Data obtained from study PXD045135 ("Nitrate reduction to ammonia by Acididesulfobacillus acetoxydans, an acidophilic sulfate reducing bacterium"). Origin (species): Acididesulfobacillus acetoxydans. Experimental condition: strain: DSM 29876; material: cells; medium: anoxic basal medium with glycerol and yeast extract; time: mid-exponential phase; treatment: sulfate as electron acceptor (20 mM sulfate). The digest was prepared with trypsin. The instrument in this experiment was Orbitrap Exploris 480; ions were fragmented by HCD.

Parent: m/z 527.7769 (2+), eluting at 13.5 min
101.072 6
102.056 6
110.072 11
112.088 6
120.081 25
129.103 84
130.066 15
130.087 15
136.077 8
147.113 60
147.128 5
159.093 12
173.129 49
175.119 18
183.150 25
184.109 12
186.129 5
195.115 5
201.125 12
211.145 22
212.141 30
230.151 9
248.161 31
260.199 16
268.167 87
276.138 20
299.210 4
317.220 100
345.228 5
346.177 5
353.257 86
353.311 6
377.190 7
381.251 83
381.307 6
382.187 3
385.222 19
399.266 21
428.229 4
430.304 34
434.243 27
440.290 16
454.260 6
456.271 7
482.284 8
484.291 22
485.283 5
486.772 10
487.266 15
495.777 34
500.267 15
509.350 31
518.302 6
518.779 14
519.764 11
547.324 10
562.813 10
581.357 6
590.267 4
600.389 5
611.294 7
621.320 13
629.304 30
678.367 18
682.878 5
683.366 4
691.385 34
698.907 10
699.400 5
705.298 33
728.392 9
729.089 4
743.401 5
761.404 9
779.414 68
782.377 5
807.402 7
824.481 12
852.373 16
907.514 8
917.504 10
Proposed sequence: M[Oxidation]KTMIWTK
Match confidence: confident
Modified residues: oxidation on M1
Monoisotopic mass: 1053.5351 Da
Matched intensity: 31%
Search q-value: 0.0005
Source protein: HTH ArsR-type DNA-binding domain protein (DEACI_2871, A0A8S0W425)
Location: 3-10
Neutral mass: 1053.539 Da
Specificity: one end was not made by the enzyme
Order not fixed by the main ion series: none
Ions assigned: 147.113 y_1 +K, 248.161 y_2 +T, 434.243 y_3 +W, 547.324 y_4 +I, 678.367 y_5 +M, 779.414 y_6 +T, 907.514 y_7 +K, 454.260 y_7 2+, 276.138 b_2 +M[Oxidation]K, 377.190 b_3 +T, 621.320 b_5 +MI, 807.402 b_6 +W, 129.103 y_1-H2O, 130.087 y_1-NH3, 230.151 y_2-H2O, 761.404 y_6-H2O, 212.141 b_2-CH4SO, 495.777 prec-CH4SO 2+, 518.779 prec-H2O 2+, 159.093 imm(W)